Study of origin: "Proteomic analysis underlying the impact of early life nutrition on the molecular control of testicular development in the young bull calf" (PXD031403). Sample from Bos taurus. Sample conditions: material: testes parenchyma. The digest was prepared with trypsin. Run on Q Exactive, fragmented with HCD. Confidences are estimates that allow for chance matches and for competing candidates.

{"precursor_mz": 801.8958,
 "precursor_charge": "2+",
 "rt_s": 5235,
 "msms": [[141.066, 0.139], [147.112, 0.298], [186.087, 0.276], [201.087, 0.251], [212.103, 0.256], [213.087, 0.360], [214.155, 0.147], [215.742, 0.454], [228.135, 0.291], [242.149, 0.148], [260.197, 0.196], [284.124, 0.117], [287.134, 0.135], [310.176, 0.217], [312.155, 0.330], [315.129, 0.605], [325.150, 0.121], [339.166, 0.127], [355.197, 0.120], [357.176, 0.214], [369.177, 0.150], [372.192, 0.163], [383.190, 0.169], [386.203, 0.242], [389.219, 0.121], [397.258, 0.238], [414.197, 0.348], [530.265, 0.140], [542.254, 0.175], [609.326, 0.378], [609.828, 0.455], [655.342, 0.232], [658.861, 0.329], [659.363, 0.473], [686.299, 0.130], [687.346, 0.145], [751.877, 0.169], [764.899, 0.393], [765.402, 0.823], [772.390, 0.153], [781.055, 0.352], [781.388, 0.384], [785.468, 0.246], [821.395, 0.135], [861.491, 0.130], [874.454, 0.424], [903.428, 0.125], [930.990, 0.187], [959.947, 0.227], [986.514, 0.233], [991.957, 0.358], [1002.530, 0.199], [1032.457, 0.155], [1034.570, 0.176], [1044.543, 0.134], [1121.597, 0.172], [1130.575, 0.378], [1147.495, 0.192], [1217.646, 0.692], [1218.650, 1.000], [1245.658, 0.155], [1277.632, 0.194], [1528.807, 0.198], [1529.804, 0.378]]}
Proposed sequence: NPNFSEEPWLEIK (good, 90%)
Formula: C74H107N17O23 | Precursor error: +2.8 ppm | Bonds covered: 5 of 12 | Organism: Bos taurus | Stretches of unproven order: N1-P2, S5-E11
What each peak is: 147.11 is y1, 212.10 is b2, 260.20 is y2, 687.35 is y11-H2O²⁺, 1130.58 is y9, 1277.63 is y10
Looks chimeric with: GGAEVQIFAPDVPQMHVIDHIK, 3+, precursor 801.08. Ions: 186.09 is b3, 315.13 is b4, 397.26 is y3, 414.20 is b5, 542.25 is b6, 655.34 is b7, 861.49 is y7, 1217.65 is y10